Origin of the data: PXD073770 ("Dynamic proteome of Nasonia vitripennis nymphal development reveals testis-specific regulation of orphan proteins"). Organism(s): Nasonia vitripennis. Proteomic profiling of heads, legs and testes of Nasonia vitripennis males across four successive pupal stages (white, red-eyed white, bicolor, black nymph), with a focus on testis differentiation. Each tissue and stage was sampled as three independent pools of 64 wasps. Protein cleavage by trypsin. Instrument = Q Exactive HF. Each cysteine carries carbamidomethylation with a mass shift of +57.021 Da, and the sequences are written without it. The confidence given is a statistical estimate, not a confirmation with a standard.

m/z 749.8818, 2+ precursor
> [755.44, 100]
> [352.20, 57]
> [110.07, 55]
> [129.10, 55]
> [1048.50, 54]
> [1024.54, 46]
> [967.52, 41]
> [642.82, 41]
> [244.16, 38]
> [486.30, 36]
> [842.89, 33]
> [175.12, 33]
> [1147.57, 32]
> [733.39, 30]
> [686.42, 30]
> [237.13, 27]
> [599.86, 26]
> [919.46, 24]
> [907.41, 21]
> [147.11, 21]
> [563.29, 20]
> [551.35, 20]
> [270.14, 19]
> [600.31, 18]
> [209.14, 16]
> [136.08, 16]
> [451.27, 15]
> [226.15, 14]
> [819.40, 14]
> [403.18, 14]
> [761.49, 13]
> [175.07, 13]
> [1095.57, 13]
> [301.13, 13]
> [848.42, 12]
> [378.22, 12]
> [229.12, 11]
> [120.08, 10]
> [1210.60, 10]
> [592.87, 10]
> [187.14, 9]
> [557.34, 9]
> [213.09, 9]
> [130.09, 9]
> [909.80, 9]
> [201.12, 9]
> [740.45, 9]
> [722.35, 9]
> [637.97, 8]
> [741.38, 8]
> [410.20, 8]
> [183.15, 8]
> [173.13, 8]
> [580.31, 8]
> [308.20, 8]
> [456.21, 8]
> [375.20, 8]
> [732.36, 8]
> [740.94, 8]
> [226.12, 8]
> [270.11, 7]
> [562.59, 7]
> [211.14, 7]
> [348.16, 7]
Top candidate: TLHVEADGLPQYR
Est. probability: 90%
Calculated mass: 1497.7576 Da
Precursor error: -5.7 ppm
Cleavages seen: 8 of 12
Precursor neutral mass: 1497.749 Da
Peak annotations: {"110.07": "H immonium", "136.08": "Y immonium", "175.12": "y1", "187.14": "a2", "352.20": "b3", "451.27": "b4", "563.29": "y4", "580.31": "b5", "642.82": "y11^2", "733.39": "y6", "848.42": "y7", "919.46": "y8", "1048.50": "y9", "1147.57": "y10"}
Probable second peptide in the scan: SSLDAGPDPTAPITR, charge 2, m/z 749.38; its peaks: b2 175.07, b4 403.18, y4 486.30, y5 557.34, y7 755.44, y9 967.52, y10 1024.54, y11 1095.57, y12 1210.60